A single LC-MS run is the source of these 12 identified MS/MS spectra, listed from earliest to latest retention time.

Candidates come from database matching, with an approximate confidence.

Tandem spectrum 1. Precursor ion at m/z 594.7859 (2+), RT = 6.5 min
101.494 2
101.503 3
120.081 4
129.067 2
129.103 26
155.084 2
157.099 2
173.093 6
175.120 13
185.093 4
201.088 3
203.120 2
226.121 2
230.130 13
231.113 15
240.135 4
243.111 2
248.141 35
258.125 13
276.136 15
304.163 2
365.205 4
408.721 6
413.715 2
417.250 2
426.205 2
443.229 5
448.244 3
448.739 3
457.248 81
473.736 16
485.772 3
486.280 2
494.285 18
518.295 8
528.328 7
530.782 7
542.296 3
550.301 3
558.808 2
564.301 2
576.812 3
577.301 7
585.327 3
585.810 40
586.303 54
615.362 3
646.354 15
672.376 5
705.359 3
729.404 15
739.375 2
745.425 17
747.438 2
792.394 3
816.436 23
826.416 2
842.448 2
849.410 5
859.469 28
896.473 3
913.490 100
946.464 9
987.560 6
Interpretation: AGNPGSSESNLR - 0.90
Molecular formula: C46H77N17O20
Bond coverage: 6 of 11
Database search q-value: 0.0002
Neutral mass: 1187.557 Da
Ion assignments:
129.067 b2
175.120 y1
243.111 b3
473.736 y9^2+
705.359 y6
792.394 y7
849.410 y8
946.464 y9
Likely co-fragmented peptide: QFPSGGSPQKR (2+, m/z 594.81): b2 276.136, y4 528.328, y5 615.362, y7 729.404, y8 816.436, y9 913.490

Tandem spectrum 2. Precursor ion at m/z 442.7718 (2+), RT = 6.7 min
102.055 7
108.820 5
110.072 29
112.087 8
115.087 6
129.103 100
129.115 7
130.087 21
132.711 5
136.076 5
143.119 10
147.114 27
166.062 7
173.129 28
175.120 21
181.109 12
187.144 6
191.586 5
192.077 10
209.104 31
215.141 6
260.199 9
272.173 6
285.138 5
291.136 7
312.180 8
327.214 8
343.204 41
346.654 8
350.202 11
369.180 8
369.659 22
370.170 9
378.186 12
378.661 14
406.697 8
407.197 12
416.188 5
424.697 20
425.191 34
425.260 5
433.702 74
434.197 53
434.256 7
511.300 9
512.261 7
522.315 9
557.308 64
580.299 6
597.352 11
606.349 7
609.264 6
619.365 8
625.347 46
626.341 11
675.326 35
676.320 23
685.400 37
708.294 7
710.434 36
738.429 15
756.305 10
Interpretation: GLRPSNLK - 0.90
Molecular formula: C38H69N13O11
Bond coverage: 4 of 7
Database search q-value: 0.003
Neutral mass: 883.529 Da
Ion assignments:
112.087 imm. R-17
129.103 y1-18
129.115 imm. R
130.087 y1-17
143.119 a2
147.114 y1
260.199 y2
327.214 b3
434.256 prec-17^2+
511.300 b5
597.352 a6
625.347 b6
710.434 a7
738.429 b7

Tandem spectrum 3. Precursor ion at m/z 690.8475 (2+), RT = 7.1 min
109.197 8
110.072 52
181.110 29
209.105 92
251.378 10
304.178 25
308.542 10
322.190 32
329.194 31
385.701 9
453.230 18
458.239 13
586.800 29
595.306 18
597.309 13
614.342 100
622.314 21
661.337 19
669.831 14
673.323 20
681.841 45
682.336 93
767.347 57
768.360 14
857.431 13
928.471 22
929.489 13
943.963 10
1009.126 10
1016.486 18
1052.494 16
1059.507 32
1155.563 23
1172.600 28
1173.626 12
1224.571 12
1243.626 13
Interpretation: HALMAAGDERPGR - 0.99
Molecular formula: C56H93N21O18S
Bond coverage: 8 of 12
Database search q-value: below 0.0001
Neutral mass: 1379.680 Da
Ion assignments:
110.072 imm. H
181.110 a2
209.105 b2
304.178 b3-18
322.190 b3
329.194 y3
453.230 b4
586.800 y11^2+
595.306 b6
597.309 y5-17
614.342 y5
622.314 y12^2+
681.841 prec-18^2+
682.336 prec-17^2+
767.347 b8
857.431 y8
928.471 y9
1052.494 b10
1059.507 y10
1155.563 y11-17
1172.600 y11
1243.626 y12

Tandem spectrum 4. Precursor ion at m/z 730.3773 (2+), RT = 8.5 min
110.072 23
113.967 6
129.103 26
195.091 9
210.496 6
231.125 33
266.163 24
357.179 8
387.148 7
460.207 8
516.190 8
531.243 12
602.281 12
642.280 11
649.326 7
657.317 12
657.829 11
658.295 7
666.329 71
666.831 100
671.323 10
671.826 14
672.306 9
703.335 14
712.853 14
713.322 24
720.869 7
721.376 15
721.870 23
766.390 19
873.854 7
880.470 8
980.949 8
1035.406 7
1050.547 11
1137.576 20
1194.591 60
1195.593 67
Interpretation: KHGSGNIGTTNAFR - 0.90
Molecular formula: C61H98N22O20
Bond coverage: 5 of 13
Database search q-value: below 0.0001
Neutral mass: 1458.740 Da
Ion assignments:
110.072 imm. H
266.163 b2
657.317 y13-18^2+
666.329 y13^2+
666.831 y13^2+ 13C
721.376 prec-18^2+
721.870 prec-17^2+
766.390 y7
1050.547 y10
1137.576 y11
1194.591 y12
1195.593 y12 13C

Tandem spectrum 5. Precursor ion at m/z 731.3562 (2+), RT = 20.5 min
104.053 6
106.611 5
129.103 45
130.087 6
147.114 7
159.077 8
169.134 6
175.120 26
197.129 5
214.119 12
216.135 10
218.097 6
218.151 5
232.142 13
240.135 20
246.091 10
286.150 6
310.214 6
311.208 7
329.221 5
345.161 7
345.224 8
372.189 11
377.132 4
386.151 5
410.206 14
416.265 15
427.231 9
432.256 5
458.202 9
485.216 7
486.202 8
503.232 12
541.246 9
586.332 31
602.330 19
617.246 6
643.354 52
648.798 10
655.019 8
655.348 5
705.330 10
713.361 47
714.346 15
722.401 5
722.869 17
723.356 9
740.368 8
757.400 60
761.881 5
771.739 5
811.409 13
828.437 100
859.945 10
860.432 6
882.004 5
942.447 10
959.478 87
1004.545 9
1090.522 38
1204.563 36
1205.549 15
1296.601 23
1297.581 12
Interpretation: GTVNMMANGPGSLGR - 0.99
Molecular formula: C58H100N20O20S2
Bond coverage: 12 of 14
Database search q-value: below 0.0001
Neutral mass: 1460.698 Da
Ion assignments:
104.053 imm. M
159.077 b2
175.120 y1
214.119 internal VN
218.097 internal NM-28
232.142 y2
240.135 b3-18
246.091 internal NM
345.161 internal VNM
345.224 y3
372.189 b4
377.132 internal NMM
432.256 y4
485.216 b5-18
486.202 b5-17
503.232 b5
586.332 y6
617.246 b6-17
643.354 y7
740.368 y8-17
757.400 y8
811.409 y9-17
828.437 y9
942.447 y10-17
959.478 y10
1090.522 y11
1204.563 y12

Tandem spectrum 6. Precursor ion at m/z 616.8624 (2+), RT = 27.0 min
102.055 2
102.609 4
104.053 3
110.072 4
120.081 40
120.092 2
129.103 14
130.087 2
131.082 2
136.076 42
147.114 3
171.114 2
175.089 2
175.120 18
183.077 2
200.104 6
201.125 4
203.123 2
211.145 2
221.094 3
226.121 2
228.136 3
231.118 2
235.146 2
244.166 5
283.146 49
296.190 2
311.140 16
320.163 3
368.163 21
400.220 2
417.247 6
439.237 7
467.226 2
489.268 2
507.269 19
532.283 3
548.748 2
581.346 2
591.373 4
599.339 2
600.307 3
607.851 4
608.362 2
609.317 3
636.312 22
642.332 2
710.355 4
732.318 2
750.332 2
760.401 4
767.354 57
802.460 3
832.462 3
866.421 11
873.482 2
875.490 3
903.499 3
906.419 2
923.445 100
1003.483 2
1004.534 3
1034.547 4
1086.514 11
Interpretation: ATAGIIDFIRR - 0.90
Molecular formula: C55H93N17O15
Bond coverage: 3 of 10
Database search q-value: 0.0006
Neutral mass: 1231.710 Da
Ion assignments:
120.081 imm. F
175.120 y1
226.121 b3-18
283.146 b4-18
489.268 internal IIDF
581.346 y10^2+
591.373 y4
607.851 prec-18^2+
802.460 y6-17
Likely co-fragmented peptide: FYGVMEGQFR (2+, m/z 617.29): b2 311.140, b3 368.163, b4 467.226, y4 507.269, y5 636.312, y6 767.354, y7 866.421, y8 923.445

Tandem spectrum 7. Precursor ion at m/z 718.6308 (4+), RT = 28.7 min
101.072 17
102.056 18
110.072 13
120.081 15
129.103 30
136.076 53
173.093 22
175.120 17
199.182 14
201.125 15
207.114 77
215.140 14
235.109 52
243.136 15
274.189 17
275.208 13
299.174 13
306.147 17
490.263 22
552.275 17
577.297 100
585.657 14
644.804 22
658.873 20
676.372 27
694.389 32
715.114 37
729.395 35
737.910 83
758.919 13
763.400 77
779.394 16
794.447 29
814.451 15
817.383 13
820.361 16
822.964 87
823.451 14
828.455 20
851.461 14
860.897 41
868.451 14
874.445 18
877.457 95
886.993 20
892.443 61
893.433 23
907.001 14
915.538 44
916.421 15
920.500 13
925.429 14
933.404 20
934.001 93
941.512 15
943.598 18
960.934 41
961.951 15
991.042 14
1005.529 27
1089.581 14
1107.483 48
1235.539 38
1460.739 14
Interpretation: TAASDDGKTAATKIEPPVILESVSSEVR - 0.90
Molecular formula: C122H207N33O46
Bond coverage: 12 of 27
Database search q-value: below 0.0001
Neutral mass: 2870.494 Da
Ion assignments:
102.056 imm. E
173.093 b2
175.120 y1
274.189 y2
490.263 y4
577.297 y5
676.372 y6
763.400 y7
779.394 b16^2+
868.451 b18-18^2+
877.457 b18^2+
892.443 y8
934.001 b19^2+
1005.529 y9
1089.581 b22-18^2+
1460.739 b15

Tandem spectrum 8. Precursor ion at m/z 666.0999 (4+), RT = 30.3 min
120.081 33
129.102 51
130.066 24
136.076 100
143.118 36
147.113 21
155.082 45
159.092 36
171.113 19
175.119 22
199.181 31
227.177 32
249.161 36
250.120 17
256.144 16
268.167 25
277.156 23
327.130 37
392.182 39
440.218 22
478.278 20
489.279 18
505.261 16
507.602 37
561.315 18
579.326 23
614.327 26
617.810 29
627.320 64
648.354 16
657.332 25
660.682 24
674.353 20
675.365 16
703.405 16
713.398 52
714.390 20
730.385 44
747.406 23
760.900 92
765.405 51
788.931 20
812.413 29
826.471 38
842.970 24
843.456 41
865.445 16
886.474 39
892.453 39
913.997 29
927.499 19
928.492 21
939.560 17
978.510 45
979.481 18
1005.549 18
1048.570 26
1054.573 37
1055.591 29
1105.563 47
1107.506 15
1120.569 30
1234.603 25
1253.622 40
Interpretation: HQLVTWVNYPGLPDNPYHALAQK - 0.90
Molecular formula: C124H181N33O33
Bond coverage: 8 of 22
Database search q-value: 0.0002
Neutral mass: 2660.370 Da
Ion assignments:
129.102 y1-18
136.076 imm. Y
147.113 y1
159.092 imm. W
268.167 internal PGL
327.130 internal PDN
440.218 internal LPDN
478.278 b4
507.602 y14^3+
561.315 b5-18
579.326 b5
627.320 y11^2+
747.406 b6-18
760.900 y14^2+
765.405 b6
927.499 y8
978.510 b8
1253.622 y11
Likely co-fragmented peptide: YIDLIVNPEVR (2+, m/z 665.88): y1 175.119, b2 277.156, b3 392.182, y5 614.327, y6 713.398, y8 939.560

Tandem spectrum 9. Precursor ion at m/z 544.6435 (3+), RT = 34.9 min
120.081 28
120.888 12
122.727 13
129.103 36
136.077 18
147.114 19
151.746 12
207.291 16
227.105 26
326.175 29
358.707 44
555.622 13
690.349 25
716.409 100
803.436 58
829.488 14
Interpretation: LKGEDFLIPEVMLK - 0.90
Molecular formula: C76H126N16O21S
Bond coverage: 4 of 13
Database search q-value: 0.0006
Neutral mass: 1630.909 Da
Ion assignments:
120.081 imm. F
129.103 y1-18
147.114 y1
227.105 internal PE
326.175 internal PEV
358.707 y6^2+
690.349 b6
716.409 y6
803.436 b7
829.488 y7

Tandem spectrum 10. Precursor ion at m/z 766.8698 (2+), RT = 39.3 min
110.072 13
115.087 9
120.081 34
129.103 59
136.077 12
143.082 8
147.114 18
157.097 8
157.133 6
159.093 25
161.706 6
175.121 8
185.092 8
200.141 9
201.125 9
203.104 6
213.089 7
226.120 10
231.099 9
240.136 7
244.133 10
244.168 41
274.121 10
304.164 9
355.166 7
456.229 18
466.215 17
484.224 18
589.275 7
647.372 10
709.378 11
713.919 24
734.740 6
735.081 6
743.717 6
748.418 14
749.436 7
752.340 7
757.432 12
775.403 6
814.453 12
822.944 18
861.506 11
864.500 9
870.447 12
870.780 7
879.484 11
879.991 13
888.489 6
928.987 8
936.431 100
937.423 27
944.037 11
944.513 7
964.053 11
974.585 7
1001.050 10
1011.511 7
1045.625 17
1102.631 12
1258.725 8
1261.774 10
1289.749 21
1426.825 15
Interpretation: [-17.0265]-QVSWIPSYGPEMR - 0.90
Molecular formula: C70H101N17O20S
Bond coverage: 5 of 12
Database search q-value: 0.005
Neutral mass: 1531.725 Da
Ion assignments:
136.077 imm. Y
159.093 imm. W
175.121 y1
456.229 a4
466.215 b4-18
484.224 b4
589.275 y5
752.340 y6
936.431 y8
Likely co-fragmented peptide: AATESLVNSPAGVQILTWWKK (3+, m/z 767.09): b2 143.082, y1 147.114, b3 244.133, y4 647.372, y5 748.418, y6 861.506, y7 974.585, y12 1426.825

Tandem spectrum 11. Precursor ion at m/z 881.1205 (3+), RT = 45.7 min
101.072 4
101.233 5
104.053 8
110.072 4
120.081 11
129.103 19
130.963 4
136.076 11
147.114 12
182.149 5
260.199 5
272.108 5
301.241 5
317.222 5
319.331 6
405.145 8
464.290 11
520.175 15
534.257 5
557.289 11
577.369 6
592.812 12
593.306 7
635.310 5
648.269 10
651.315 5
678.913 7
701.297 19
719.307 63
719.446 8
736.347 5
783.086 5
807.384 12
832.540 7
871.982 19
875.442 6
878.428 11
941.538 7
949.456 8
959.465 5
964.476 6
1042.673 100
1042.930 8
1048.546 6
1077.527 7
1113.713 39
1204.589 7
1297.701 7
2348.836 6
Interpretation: AYNGTQGTAIVQIFDLAAATTGSNEK - 0.90
Molecular formula: C114H181N31O41
Bond coverage: 8 of 25
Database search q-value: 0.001
Neutral mass: 2640.340 Da
Ion assignments:
101.072 imm. Q
120.081 imm. F
129.103 y1-18
136.076 imm. Y
147.114 y1
534.257 y5
635.310 y6
719.307 y7-17
736.347 y7
807.384 y8
875.442 prec-17^3+
878.428 y9
949.456 y10
959.465 b10-18
1204.589 b12

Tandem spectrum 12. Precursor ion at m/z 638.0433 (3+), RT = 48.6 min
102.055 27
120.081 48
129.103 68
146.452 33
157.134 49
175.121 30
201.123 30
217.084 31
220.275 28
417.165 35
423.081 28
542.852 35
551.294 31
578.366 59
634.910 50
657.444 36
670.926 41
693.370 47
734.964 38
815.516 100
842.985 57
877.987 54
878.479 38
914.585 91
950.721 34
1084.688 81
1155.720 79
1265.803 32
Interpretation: GGISEEALAGIVSAIAGLKR - 0.90
Molecular formula: C83H146N24O27
Bond coverage: 8 of 19
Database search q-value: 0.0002
Neutral mass: 1911.108 Da
Ion assignments:
102.055 imm. E
175.121 y1
201.123 internal IS
217.084 internal SE
417.165 internal SEEA
542.852 y11^2+
578.366 y12^2+
634.910 y13^2+
657.444 y6
815.516 y8
842.985 y17^2+
914.585 y9
1084.688 y11
1155.720 y12

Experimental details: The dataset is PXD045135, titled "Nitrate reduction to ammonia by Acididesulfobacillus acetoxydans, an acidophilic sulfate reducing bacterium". The biological material was derived from Acididesulfobacillus acetoxydans. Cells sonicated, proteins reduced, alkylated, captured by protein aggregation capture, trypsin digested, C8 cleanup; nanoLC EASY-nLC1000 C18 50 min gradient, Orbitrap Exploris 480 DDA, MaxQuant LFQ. Conditions of this sample: strain: DSM 29876; material: cells; medium: anoxic basal medium with glycerol and yeast extract; time: mid-exponential phase; treatment: nitrate as electron acceptor (20 mM nitrate). The enzyme used for digestion was trypsin. For these measurements the instrument was Orbitrap Exploris 480 and fragmentation was done by HCD.